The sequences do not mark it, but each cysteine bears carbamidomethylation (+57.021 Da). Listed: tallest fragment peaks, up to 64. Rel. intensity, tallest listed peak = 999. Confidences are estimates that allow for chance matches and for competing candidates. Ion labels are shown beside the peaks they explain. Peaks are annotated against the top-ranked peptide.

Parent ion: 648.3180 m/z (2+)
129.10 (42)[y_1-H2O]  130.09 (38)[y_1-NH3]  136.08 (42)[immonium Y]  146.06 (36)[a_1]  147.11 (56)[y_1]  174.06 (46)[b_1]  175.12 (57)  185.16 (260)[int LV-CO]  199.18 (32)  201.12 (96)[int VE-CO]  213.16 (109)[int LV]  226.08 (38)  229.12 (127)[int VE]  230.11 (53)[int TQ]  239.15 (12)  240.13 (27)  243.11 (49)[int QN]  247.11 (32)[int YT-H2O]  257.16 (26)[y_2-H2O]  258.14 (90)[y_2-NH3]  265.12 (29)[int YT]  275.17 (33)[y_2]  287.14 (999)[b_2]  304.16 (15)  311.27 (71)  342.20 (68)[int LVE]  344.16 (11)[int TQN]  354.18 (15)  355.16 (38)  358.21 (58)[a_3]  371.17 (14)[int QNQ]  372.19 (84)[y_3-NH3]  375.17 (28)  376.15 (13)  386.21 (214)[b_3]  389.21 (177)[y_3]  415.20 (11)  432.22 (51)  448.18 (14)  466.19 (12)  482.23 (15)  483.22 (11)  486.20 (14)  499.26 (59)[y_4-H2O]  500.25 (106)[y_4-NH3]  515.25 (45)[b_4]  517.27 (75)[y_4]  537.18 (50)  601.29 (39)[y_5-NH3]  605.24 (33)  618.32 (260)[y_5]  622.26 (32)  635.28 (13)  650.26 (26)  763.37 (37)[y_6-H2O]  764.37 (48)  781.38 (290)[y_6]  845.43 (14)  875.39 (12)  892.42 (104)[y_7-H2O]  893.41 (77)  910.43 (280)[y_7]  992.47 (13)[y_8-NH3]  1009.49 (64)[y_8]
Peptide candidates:
  (ac)-MLVEYTQNQK (confident)
Formula: C56H90N14O19S; Mass error: -1.0 ppm; Explained intensity: 84%; Bonds covered: 9 of 9; From protein: Regulation of nuclear pre-mRNA domain-containing protein 1B (RPRD1B, Q9NQG5); Organism: Homo sapiens; Measured neutral mass: 1294.621 Da; Order not fixed by the main ion series: none

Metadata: The origin of the sample is Homo sapiens. The digest was prepared with trypsin. Ion dissociation was performed by HCD.